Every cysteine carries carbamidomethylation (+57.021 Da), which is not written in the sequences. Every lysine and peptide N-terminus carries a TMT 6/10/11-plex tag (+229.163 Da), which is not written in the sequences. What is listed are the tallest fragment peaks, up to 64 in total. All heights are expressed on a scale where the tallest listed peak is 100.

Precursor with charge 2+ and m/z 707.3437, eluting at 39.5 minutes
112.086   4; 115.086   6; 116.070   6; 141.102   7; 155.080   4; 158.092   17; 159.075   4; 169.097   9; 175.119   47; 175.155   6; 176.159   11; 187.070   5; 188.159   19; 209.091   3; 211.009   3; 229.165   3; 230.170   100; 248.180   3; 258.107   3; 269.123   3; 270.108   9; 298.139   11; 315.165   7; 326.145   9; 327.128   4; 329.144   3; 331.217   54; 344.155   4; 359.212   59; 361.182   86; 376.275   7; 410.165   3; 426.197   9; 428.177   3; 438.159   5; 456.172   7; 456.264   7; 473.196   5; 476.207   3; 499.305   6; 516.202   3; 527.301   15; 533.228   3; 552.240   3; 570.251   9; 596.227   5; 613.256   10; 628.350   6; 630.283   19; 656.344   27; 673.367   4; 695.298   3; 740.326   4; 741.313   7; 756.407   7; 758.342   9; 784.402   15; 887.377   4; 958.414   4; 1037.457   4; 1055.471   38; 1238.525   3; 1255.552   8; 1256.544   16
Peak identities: 230.170 whole tag; 361.182 y3; 359.212 b1; 331.217 a1; 175.119 y1; 1055.471 y10; 656.344 b4; 630.283 y6; 158.092 y1-NH3; 784.402 b5; 527.301 b3; 298.139 int. PAE; 613.256 y6-NH3; 169.097 int. PA; 270.108 int. PGD; 758.342 y7; 426.197 int. PAEQ; 756.407 a5; 141.102 int. PA-CO; 456.172 int. PGDGE; 741.313 y7-NH3; 456.264 b2; 628.350 a4; 499.305 a3; 187.070 int. GE; 740.326 y7-H2O; 159.075 int. GE-CO; 155.080 int. PG; 344.155 y3-NH3; 112.086 imm(R-NH3); 887.377 y8; 327.128 int. PGDG; 958.414 y9; 1037.457 y10-H2O; 258.107 int. EQ; 476.207 y4; 329.144 int. AEQ; 533.228 y5; 516.202 y5-NH3
Proposed peptide: EPAEQPGDGER - secure
Chemical formula: C55[13C]4H93N16[15N]O23
Theoretical neutral mass: 1412.6735 Da
Bond coverage: 9 of 10
Order not shown by the fragments: G9-E10

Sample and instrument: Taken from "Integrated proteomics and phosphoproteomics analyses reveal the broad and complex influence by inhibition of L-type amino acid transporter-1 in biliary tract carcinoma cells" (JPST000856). Sample species: Homo sapiens. Sample conditions: strain: KKU-213; material: biliary tract cancer cells; extract: whole proteome. The protease here was trypsin. Spectra from Q Exactive.